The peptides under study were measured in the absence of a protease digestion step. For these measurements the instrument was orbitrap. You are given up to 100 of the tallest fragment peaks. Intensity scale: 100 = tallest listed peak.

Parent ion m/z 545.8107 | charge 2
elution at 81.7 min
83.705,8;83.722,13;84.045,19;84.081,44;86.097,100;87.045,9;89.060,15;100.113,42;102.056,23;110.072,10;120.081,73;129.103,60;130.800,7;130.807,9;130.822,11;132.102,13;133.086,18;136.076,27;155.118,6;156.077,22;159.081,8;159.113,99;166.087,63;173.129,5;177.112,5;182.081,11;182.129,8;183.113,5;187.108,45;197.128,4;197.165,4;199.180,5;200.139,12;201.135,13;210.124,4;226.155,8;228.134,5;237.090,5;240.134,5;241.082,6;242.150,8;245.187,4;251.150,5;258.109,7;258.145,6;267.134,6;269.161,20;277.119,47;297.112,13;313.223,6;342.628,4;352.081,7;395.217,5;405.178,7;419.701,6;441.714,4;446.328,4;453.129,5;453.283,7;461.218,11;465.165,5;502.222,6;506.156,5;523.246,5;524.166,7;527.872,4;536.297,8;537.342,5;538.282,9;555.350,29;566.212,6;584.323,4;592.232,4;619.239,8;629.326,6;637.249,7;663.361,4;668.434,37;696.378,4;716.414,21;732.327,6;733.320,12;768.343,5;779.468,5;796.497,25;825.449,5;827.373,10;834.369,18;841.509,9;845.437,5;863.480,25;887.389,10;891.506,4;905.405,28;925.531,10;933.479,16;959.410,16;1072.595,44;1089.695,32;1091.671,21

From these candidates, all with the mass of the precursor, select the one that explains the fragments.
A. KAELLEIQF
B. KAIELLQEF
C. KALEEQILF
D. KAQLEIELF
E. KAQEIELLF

Candidate B, KAIELLQEF. How many b and y ions match? 4 for A, 7 for B, 4 for C, 3 for D and 3 for E.

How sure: 99%
Annotation:
ion	m/z
immonium E-H2O	84.045
immonium K-NH3	84.081
immonium L/I	86.097
immonium E	102.056
immonium F	120.081
y1	166.087
b2-H2O	182.129
b2-NH3	183.113
b2	200.139
y2-H2O	277.119
b3	313.223
y3-H2O	405.178
b5-H2O	537.342
b5	555.350
b6	668.434
b7-NH3	779.468
b7	796.497
b8	925.531